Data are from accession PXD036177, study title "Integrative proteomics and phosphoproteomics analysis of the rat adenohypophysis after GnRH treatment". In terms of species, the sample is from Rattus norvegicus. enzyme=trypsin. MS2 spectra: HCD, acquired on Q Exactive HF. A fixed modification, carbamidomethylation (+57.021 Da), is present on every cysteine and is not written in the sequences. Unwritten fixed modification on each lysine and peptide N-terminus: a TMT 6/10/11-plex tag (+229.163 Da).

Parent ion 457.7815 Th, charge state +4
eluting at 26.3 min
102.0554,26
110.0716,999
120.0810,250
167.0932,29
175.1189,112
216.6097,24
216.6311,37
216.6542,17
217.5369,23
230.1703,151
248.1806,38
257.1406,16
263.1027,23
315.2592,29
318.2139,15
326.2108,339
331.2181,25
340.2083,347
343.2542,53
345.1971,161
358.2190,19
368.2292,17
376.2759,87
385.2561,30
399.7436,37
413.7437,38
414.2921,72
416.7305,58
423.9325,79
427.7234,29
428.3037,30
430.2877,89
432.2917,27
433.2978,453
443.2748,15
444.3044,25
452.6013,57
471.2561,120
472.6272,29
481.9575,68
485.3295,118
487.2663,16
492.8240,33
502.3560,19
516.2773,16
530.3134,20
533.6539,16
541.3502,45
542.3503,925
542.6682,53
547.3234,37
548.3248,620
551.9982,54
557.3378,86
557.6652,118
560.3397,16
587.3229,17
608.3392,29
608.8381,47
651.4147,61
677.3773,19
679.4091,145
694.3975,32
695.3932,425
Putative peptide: TLDREELKPIR
ID confidence: 0.90
Elemental formula: C75[13C]8H144N20[15N]2O23; Error: -0.8 ppm; Matched intensity: 10%; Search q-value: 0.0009; Protein: Carnitine O-palmitoyltransferase 1, liver isoform (Cpt1a, P32198); Residues: 285-295; Order taken from the database: L7-K8, P9-I10
Marked peaks: 102.0554 = Imm-E | 175.1189 = y1 | 230.1703 = tag ion | 331.2181 = b1 | 358.2190 = b4 2+ | 368.2292 = y3-NH3 | 385.2561 = y3 | 423.9325 = y8 3+ | 428.3037 = y5 2+ | 444.3044 = b2 | 481.9575 = b8 3+ | 487.2663 = b6 2+ | 492.8240 = y6 2+ | 551.9982 = b10 3+
Probable second peptide in the scan: LAAGHFDGK [z=3] - 376.2759 = y1 | 414.2921 = b2 | 433.2978 = y2 | 485.3295 = b3 | 542.3503 = b4 | 548.3248 = y3 | 679.4091 = b5 | 695.3932 = y4